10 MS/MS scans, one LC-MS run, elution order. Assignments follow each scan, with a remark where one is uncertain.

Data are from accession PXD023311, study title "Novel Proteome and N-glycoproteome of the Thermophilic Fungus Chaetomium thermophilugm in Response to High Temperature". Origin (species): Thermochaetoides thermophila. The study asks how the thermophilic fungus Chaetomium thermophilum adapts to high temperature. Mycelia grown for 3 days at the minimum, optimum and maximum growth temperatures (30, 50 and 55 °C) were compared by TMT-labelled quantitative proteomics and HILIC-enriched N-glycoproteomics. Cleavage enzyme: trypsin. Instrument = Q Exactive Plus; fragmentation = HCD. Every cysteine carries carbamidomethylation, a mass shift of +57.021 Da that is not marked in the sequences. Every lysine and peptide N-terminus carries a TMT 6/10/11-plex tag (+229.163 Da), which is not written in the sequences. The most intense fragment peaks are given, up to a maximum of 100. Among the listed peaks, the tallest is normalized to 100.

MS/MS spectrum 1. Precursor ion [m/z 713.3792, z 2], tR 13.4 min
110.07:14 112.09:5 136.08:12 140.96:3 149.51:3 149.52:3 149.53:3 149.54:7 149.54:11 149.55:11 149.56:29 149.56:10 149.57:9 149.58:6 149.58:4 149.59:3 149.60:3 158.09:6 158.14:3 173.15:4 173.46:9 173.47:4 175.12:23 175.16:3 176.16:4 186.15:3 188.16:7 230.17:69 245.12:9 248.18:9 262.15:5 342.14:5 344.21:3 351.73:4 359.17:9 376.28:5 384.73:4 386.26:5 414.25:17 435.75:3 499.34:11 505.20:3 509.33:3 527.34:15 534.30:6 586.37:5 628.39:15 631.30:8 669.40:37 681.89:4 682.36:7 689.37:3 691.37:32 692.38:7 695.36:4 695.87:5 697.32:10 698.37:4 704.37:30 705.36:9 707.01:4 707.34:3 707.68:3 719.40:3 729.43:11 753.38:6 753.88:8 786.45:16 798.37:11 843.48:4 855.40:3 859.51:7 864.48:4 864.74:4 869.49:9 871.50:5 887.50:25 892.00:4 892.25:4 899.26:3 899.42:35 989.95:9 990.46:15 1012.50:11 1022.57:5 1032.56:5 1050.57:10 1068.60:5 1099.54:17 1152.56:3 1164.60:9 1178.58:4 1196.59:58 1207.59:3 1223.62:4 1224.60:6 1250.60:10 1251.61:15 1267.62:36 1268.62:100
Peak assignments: 112.09 Imm-R-NH3; 136.08 Imm-Y; 158.09 y1-NH3; 175.12 y1; 230.17 cleaved tag; 245.12 y2-NH3; 262.15 y2; 359.17 y3-NH3; 386.26 a2; 414.25 b2; 499.34 a3; 509.33 b3-H2O; 527.34 b3; 628.39 b4; 697.32 y6; 704.37 p-H2O^2; 729.43 b5; 786.45 b6; 798.37 y7; 859.51 a7; 869.49 b7-H2O; 887.50 b7; 899.42 y8; 1012.50 y9; 1022.57 a8; 1032.56 b8-H2O; 1050.57 b8; 1099.54 y10; 1164.60 b9
Best match: PSITTGTYNSR
Certainty: almost certain
Runners-up: none
Elemental formula: C58[13C]4H101N16[15N]O21
Calculated mass: 1424.7462 Da
Neutral mass: 1424.744 Da
Specificity: one end was not made by the enzyme
Residues the ladder does not order: none

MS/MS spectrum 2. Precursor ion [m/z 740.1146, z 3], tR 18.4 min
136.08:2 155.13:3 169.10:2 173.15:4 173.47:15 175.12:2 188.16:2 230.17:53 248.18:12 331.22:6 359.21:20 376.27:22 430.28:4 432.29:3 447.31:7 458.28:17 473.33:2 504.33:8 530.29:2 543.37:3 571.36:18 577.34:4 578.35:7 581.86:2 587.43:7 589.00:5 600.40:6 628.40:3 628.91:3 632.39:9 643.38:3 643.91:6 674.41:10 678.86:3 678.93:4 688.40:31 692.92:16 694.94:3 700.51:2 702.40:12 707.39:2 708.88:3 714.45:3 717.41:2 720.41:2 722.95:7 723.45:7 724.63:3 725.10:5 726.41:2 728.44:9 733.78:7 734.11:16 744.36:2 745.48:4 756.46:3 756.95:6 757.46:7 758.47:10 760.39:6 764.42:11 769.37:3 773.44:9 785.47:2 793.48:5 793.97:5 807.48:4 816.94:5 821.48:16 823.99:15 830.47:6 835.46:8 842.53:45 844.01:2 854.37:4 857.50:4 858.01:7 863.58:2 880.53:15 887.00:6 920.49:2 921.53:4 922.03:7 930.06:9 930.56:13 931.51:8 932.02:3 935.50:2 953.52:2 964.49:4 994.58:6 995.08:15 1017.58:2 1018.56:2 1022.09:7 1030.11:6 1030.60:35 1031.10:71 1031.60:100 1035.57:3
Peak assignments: 230.17 cleaved tag; 331.22 a1; 359.21 b1; 376.27 y1; 430.28 a2; 458.28 b2; 504.33 y2; 543.37 a3; 571.36 b3; 600.40 y6^2; 632.39 y3; 643.91 y7^2; 674.41 a4; 688.40 b9^2; 702.40 b4; 722.95 y9^2; 723.45 y9^2 13C; 728.44 y4-NH3; 733.78 p-H2O^3; 734.11 p-NH3^3; 745.48 y4; 758.47 y10^2; 773.44 b5; 793.48 b11^2; 793.97 b11^2 13C; 823.99 y11^2; 830.47 b6; 842.53 y5; 857.50 b12^2; 858.01 b12^2 13C; 880.53 y12^2; 921.53 b13^2; 922.03 b13^2 13C; 930.06 y13^2; 930.56 y13^2 13C; 931.51 b7
Best match: EVIMAGTSKPLQQK at M+1
Certainty: almost certain
Runners-up: none
Elemental formula: C90[13C]12H176N21[15N]3O27S
Calculated mass: 2216.3171 Da
Neutral mass: 2217.322 Da (M+1 peak)
Residues the ladder does not order: none

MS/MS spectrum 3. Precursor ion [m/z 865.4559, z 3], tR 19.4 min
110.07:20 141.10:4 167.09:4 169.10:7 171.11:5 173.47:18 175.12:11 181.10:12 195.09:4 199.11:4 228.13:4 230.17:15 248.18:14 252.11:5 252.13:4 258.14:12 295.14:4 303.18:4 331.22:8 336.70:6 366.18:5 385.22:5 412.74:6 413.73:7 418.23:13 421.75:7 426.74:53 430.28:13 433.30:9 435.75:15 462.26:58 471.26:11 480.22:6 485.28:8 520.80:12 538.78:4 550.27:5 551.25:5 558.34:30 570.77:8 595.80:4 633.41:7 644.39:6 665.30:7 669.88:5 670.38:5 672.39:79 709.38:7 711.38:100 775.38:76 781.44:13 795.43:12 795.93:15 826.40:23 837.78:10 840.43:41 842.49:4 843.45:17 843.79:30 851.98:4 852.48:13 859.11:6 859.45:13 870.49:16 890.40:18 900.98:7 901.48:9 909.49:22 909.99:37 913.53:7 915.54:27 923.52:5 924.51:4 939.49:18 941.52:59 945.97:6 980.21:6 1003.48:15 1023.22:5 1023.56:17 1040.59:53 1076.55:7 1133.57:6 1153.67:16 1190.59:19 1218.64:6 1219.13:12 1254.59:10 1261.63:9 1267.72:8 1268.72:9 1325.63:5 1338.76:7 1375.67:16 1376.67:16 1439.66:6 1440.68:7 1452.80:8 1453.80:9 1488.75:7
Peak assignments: 110.07 Imm-H; 167.09 int(GH-CO); 171.11 int(AV); 175.12 y1; 181.10 int(PT-H2O); 195.09 int(GH); 199.11 int(PT); 228.13 int(VQ); 230.17 cleaved tag; 252.11 int(GGH); 303.18 y2; 331.22 b1; 366.18 int(HLD); 385.22 y3-NH3; 430.28 b2; 485.28 y4-CH4SO; 538.78 y9-CH4SO^2; 558.34 b3; 570.77 y9^2; 644.39 a4; 672.39 b4; 711.38 y6-CH4SO; 775.38 y6; 795.43 b14^2; 795.93 b14^2 13C; 826.40 y7-CH4SO; 842.49 a6; 843.45 b15-NH3^2; 851.98 b15^2; 852.48 b6-H2O; 859.11 p-NH3^3; 859.45 p-NH3^3 13C; 870.49 b6; 890.40 y7; 900.98 b16-NH3^2; 901.48 b16-NH3^2 13C; 909.49 b16^2; 909.99 b16^2 13C; 913.53 a7; 923.52 b7-H2O; 939.49 y8-CH4SO; 941.52 b7; 1003.48 y8; 1023.56 b8-NH3; 1040.59 b8; 1076.55 y9-CH4SO; 1133.57 y10-CH4SO; 1153.67 b9; 1190.59 y11-CH4SO; 1254.59 y11; 1261.63 y12-CH4SO; 1267.72 b10; 1268.72 b10 13C; 1325.63 y12; 1338.76 b11; 1375.67 y13-CH4SO; 1376.67 y13-CH4SO 13C; 1439.66 y13; 1440.68 y13 13C; 1452.80 b13; 1453.80 b13 13C; 1488.75 y14-CH4SO
Best match: TVQNPTAVINAGGHLDPEM[Oxidation]VQR at M+2
Certainty: almost certain
Runners-up: none
Elemental formula: C107[13C]4H183N32[15N]O36S
Calculated mass: 2591.3329 Da
Neutral mass: 2593.346 Da (M+2 peak)
Residues the ladder does not order: P5-T6, P17-V20

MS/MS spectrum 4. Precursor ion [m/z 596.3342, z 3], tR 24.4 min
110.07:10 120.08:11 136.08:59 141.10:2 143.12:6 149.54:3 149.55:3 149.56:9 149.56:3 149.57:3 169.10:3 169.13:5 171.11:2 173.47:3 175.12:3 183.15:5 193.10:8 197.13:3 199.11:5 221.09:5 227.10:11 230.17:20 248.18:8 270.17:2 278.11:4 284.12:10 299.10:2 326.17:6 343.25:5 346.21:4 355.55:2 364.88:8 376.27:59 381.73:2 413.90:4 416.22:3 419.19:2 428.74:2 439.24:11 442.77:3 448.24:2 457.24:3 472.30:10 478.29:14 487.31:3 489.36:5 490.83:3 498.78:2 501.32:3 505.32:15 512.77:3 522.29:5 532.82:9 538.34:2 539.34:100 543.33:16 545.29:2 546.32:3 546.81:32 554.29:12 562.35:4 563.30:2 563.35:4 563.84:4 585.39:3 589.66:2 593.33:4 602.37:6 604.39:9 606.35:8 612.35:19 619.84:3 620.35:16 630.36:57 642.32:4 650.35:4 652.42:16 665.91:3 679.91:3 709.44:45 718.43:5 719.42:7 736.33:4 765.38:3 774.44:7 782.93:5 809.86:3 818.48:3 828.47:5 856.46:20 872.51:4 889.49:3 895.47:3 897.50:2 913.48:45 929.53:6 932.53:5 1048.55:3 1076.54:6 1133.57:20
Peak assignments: 136.08 Imm-Y; 143.12 int(GL-CO); 171.11 int(GL); 193.10 int(GY-CO); 199.11 int(PE-CO); 221.09 int(GY); 227.10 int(PE); 230.17 cleaved tag; 270.17 y2^2; 278.11 int(GYG); 284.12 int(PEG); 343.25 b1; 376.27 y1; 472.30 b2; 539.34 y2; 543.33 b3; 589.66 p-H2O^3; 602.37 a4; 612.35 b4-H2O; 630.36 b4; 652.42 y3; 709.44 y4; 828.47 a6; 856.46 b6; 872.51 y5; 895.47 b7-H2O; 913.48 b7; 929.53 y6; 1048.55 a8; 1076.54 b8; 1133.57 b9
Best match: LEASPEGYGLYK at M+2
Certainty: almost certain
Runners-up: none
Elemental formula: C77[13C]8H131N15[15N]2O24
Calculated mass: 1783.9762 Da
Neutral mass: 1785.981 Da (M+2 peak)
Residues the ladder does not order: P5-E6

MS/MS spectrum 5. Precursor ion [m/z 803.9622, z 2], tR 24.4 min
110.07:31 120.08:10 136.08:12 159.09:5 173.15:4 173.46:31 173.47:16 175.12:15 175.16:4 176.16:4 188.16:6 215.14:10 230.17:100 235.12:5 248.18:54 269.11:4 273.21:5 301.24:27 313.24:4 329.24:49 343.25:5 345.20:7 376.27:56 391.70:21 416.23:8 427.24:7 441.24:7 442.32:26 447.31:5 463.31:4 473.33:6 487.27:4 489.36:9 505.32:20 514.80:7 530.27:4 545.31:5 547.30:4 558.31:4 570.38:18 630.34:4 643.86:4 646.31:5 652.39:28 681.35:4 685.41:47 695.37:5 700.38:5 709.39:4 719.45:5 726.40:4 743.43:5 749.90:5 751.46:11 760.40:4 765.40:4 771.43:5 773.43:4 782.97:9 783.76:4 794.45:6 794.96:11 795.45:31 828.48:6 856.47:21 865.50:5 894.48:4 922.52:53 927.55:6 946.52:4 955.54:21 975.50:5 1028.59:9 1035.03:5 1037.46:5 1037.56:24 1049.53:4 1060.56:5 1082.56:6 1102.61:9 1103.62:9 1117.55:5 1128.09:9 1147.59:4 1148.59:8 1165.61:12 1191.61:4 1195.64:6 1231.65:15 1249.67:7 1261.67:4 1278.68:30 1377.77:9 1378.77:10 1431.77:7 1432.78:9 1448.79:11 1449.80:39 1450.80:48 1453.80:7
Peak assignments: 120.08 Imm-F; 230.17 cleaved tag; 301.24 a1; 329.24 b1; 376.27 y1; 442.32 b2; 505.32 y2; 570.38 b3; 652.39 y3; 685.41 b4; 751.46 y4; 794.96 p-H2O^2; 795.45 p-NH3^2; 828.48 a6; 856.47 b6; 865.50 y5; 922.52 y6; 927.55 a7; 955.54 b7; 1102.61 b8; 1103.62 b8 13C; 1147.59 y8-H2O; 1148.59 y8-NH3; 1165.61 y8; 1231.65 b9; 1261.67 y9-NH3; 1278.68 y9
Best match: VLQDGNVFEK
Certainty: almost certain
Runners-up: none
Elemental formula: C67[13C]8H121N15[15N]2O21
Calculated mass: 1605.9132 Da
Neutral mass: 1605.910 Da
Specificity: one end was not made by the enzyme
Residues the ladder does not order: none

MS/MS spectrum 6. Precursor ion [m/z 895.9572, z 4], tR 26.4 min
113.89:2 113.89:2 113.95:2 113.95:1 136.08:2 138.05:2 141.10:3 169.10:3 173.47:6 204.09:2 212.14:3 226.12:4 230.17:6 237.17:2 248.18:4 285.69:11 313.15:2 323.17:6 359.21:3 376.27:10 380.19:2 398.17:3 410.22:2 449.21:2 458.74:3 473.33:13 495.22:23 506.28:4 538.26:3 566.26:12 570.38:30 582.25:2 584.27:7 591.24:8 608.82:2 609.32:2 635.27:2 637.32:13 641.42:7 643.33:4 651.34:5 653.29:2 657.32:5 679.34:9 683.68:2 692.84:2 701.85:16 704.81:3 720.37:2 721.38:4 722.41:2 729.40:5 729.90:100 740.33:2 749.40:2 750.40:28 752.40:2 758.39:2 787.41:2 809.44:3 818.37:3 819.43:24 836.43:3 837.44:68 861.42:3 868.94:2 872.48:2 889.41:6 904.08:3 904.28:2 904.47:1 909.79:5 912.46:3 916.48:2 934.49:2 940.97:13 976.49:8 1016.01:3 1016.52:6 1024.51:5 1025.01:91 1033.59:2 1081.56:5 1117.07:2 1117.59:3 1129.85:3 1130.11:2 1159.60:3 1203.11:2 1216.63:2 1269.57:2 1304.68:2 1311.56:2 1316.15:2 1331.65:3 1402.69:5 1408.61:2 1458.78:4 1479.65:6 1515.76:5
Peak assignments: 136.08 Imm-Y; 141.10 int(AP-CO); 169.10 int(AP); 226.12 int(PQ); 230.17 cleaved tag; 237.17 y2^2; 285.69 y3^2; 323.17 int(PPQ); 359.21 b1; 376.27 y1; 380.19 int(PPQG); 398.17 int(PQGD); 473.33 y2; 495.22 int(PPQGD); 506.28 b2; 566.26 int(PPQGDA); 570.38 y3; 609.32 a3; 637.32 b3; 641.42 y4; 721.38 y11-NH3^2; 722.41 a4; 729.90 y11^2; 750.40 b4; 787.41 y12^2; 809.44 a5; 819.43 b5-H2O; 837.44 b5; 868.94 y13^2; 912.46 y14^2; 916.48 b6-H2O; 934.49 b6; 940.97 y15^2; 976.49 y16^2; 1033.59 y7; 1159.60 b8; 1216.63 b9; 1331.65 b10; 1402.69 b11; 1458.78 y11; 1515.76 b12
Best match: EFMLSPPQGDALP[Oxidation]AGSYDPGRDTYQAPPK at M+1
Certainty: highly likely
Runners-up: none
Elemental formula: C154[13C]8H245N37[15N]2O50S
Calculated mass: 3578.7757 Da
Neutral mass: 3579.800 Da (M+1 peak)
Residues the ladder does not order: P7-Q8, P19-D22, T23-Q25

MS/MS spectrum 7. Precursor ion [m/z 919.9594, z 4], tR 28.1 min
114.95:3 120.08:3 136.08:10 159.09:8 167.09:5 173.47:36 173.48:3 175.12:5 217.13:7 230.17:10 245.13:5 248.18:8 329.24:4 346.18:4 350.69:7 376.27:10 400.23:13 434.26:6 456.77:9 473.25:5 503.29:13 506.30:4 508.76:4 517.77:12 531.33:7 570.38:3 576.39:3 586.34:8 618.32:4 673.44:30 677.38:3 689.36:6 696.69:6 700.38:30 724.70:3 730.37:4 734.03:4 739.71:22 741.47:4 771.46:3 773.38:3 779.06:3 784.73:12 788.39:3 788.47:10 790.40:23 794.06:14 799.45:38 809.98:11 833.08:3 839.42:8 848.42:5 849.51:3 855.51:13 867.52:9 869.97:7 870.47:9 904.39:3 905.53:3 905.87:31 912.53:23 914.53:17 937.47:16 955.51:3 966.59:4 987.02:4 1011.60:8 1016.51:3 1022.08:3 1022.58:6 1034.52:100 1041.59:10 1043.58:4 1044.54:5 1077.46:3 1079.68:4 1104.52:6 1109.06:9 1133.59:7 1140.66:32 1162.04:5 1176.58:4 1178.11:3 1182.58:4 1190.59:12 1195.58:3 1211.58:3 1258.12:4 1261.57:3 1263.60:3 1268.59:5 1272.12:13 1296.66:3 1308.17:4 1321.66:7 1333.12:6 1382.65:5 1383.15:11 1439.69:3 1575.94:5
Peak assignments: 120.08 Imm-F; 136.08 Imm-Y; 175.12 y1; 230.17 cleaved tag; 245.13 y2-NH3; 346.18 int(PFT); 473.25 b2; 503.29 y4; 508.76 y9-H2O^2; 517.77 y9^2; 586.34 b3; 618.32 y5; 689.36 y6; 696.69 b16^3; 700.38 b4; 739.71 b17^3; 771.46 a5; 773.38 y7-NH3; 790.40 y7; 794.06 b18^3; 799.45 b5; 848.42 b19^3; 869.97 b13^2; 870.47 b13^2 13C; 912.53 b6; 937.47 y8; 987.02 b15^2; 1011.60 b7; 1016.51 y9-H2O; 1034.52 y9; 1044.54 b16^2; 1104.52 y18^2; 1109.06 b17^2; 1133.59 y10; 1162.04 y19^2; 1190.59 b18^2; 1211.58 y20^2; 1263.60 b19-NH3^2; 1268.59 y21^2; 1272.12 b19^2; 1296.66 y11; 1321.66 b20^2; 1333.12 y22^2; 1382.65 y23^2; 1383.15 y23^2 13C
Best match: ENINVLVENVDNRPHDEYYVPFTADQLSR at M+1
Certainty: almost certain
Runners-up: none
Elemental formula: C159[13C]4H248N43[15N]O53
Calculated mass: 3674.8168 Da
Neutral mass: 3675.808 Da (M+1 peak)
Residues the ladder does not order: E1-N2, N12-R13, P14-H15, Q26-S28

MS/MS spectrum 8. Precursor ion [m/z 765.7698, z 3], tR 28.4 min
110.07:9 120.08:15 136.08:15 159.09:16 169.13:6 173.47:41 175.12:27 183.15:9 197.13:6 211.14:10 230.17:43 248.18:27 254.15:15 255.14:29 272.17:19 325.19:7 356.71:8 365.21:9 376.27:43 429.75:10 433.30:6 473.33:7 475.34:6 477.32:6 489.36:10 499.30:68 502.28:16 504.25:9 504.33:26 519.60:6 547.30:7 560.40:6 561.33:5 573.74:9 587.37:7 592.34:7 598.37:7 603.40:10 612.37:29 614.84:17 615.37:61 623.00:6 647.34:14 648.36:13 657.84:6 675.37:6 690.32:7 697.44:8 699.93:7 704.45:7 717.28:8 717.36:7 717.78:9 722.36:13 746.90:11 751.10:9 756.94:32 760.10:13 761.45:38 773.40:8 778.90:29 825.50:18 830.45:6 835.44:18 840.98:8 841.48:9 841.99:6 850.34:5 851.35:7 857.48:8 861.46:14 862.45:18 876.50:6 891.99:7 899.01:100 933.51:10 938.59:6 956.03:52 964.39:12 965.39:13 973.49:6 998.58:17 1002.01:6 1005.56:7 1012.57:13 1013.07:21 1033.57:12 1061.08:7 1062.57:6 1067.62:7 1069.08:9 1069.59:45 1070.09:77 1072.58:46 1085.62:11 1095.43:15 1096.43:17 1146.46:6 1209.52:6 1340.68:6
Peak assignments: 120.08 Imm-F; 175.12 y1; 230.17 cleaved tag; 255.14 y2-NH3; 272.17 y2; 325.19 int(NIP); 499.30 y4; 502.28 b4; 587.37 a5; 612.37 b10^2; 614.84 y10^2; 615.37 b5; 760.10 p-NH3^3; 825.50 b7; 840.98 y14^2; 841.48 y14^2 13C; 862.45 y7; 899.01 b15^2; 938.59 b8; 956.03 b16^2; 1012.57 b17^2; 1013.07 b17^2 13C; 1067.62 b9; 1072.58 y9
Best match: GGSALPLIERPITFN[Deamidated]NIPR
Certainty: highly likely
Runners-up: none
Elemental formula: C101[13C]4H172N27[15N]O29
Calculated mass: 2294.2950 Da
Neutral mass: 2294.288 Da
Residues the ladder does not order: G1-A4, P6-L7, P11-I12, T13-N15

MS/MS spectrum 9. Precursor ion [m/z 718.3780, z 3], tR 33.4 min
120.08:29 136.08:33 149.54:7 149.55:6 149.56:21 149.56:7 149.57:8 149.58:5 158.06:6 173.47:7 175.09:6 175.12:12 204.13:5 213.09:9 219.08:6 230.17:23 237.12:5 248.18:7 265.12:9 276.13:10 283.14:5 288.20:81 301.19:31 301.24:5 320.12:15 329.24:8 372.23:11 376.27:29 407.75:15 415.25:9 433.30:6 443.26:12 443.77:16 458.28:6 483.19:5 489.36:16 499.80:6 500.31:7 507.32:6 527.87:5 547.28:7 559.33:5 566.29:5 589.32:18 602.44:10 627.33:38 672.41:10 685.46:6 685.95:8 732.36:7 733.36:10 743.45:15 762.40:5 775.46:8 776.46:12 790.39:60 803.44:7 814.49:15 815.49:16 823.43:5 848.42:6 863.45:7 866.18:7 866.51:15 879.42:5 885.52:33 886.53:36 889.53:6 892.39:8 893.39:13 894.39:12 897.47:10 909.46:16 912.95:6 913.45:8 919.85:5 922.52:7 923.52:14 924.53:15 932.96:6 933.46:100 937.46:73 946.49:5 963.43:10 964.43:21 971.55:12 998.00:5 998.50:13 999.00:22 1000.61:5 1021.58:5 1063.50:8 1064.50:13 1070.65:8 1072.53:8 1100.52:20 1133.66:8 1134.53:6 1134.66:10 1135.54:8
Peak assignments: nothing assigned
Best match: no peptide assigned
Neutral mass: 2152.112 Da

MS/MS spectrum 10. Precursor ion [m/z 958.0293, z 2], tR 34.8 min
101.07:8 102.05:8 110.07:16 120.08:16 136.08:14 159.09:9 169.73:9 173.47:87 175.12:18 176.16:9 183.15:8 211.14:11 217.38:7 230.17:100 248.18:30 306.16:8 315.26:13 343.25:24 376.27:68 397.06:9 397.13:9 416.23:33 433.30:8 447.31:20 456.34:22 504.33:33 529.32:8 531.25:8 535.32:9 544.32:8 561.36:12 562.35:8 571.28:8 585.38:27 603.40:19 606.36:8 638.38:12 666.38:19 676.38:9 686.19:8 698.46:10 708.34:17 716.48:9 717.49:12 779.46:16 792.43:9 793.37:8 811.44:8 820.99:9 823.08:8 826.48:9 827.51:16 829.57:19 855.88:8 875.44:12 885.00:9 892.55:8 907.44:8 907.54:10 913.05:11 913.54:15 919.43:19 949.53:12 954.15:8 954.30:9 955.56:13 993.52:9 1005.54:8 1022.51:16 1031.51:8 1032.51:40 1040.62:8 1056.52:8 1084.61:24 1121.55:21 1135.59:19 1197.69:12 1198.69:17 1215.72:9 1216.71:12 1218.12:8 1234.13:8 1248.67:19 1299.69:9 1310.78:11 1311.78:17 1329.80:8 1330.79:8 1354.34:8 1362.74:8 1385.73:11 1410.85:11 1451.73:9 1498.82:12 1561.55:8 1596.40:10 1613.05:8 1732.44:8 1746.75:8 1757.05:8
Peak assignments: 101.07 Imm-Q; 102.05 Imm-E; 110.07 Imm-H; 120.08 Imm-F; 175.12 y1; 230.17 cleaved tag; 306.16 y2; 416.23 b2; 529.32 b3; 638.38 a4; 666.38 b4; 779.46 b5; 875.44 y7; 892.55 b6; 1022.51 y8; 1135.59 y9; 1248.67 y10; 1385.73 y11; 1498.82 y12
Best match: ADLHLLFQIAQEMR at M+1
Certainty: almost certain
Runners-up: none
Elemental formula: C83[13C]4H141N22[15N]O23S
Calculated mass: 1913.0396 Da
Neutral mass: 1914.044 Da (M+1 peak)
Residues the ladder does not order: A1-D2, Q8-E12